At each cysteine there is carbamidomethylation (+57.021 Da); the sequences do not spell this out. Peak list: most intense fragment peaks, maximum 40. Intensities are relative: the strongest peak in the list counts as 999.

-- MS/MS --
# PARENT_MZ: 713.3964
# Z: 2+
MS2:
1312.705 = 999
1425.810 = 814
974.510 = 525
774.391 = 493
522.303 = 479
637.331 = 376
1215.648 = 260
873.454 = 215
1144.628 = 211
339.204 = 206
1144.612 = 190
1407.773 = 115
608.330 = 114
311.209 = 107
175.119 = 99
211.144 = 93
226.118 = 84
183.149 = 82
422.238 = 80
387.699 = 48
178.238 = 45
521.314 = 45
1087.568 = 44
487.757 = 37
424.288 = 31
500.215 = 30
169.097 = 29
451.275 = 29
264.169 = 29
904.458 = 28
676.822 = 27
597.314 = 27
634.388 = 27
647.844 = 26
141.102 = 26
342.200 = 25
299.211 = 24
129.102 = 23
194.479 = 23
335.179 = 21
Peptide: LPAGLTVHN[Deamidated]AYIR
Match confidence: 99%
Mods: deamidation on N9
Theoretical neutral mass: 1424.7776 Da
Mass error: +0.5 ppm
Explained intensity: 73%
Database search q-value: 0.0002
Protein match: Cyclin-dependent kinase 1 (LOC113503045, A0A7E5WIV3)
Location: 292-304
Observed mass: 1424.778 Da
Residues the ladder does not order: A10-I12
Fragment annotation:
  141.10 int. PA-CO
  169.10 int. PA
  175.12 y1
  183.15 a2
  211.14 b2
  226.12 int. PAG
  264.17 b3-H2O
  311.21 a4
  339.20 b4
  387.70 y6 2+
  487.76 y8 2+
  522.30 y4
  608.33 y11 2+
  634.39 b7-H2O
  637.33 y5
  647.84 y12-H2O 2+
  774.39 y6
  873.45 y7
  974.51 y8
  1144.61 y10
  1215.65 y11
  1312.71 y12

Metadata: Organisms in this study: Spodoptera frugiperda and Trichoplusia ni. Conditions of this sample: strain: High Five; material: cells; extract: tryptic peptides, high pH reversed-phase prefractionated; method: MaxQuant Andromeda peak list, HCD FTMS. The enzyme used for digestion was trypsin. Fragment m/z values are singly charged equivalents where a charge could be assigned, and as recorded otherwise.